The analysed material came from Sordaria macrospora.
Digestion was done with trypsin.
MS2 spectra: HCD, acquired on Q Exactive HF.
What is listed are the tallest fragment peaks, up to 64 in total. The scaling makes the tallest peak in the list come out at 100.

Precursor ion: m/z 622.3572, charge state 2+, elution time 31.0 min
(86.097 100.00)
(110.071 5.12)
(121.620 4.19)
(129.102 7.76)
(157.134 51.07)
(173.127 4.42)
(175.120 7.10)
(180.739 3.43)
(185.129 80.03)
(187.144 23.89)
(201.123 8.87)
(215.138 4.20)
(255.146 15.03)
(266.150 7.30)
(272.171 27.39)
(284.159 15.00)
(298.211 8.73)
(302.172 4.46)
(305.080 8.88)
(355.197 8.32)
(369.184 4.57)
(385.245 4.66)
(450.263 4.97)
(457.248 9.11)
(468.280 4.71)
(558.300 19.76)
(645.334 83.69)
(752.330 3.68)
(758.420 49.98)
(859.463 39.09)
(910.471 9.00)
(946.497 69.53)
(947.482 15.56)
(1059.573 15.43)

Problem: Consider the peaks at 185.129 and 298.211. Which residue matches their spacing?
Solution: The spacing comes out at 113.082. That corresponds to leucine or isoleucine (L/I), residue mass 113.084.

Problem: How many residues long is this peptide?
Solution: The peptide is 12 residues long.

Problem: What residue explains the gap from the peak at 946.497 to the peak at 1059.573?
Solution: The observed gap, 113.076, agrees with the residue mass of leucine or isoleucine (L/I), 113.084.

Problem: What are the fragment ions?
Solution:
86.097,immonium L/I
645.334,y6
185.129,b2
946.497,y9
157.134,a2
758.420,y7
859.463,y8
272.171,y2
187.144,int(TL-CO)
558.300,y5
1059.573,y10
255.146,y2-NH3
284.159,int(LST-H2O)
457.248,y4
201.123,int(LS)
298.211,b3
175.120,y1
468.280,b5-H2O
385.245,b4
369.184,y3-NH3
302.172,int(LST)
173.127,int(LS-CO)
215.138,int(TL)

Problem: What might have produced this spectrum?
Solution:
  LALSTLSTANPR 99%

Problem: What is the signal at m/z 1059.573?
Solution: m/z 1059.573 = y10; the last 10 residues (LSTLSTANPR), charge 1+.

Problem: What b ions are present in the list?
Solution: b2, b3 and b4.

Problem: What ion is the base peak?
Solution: It is immonium L/I at m/z 86.097: the immonium ion of leucine or isoleucine.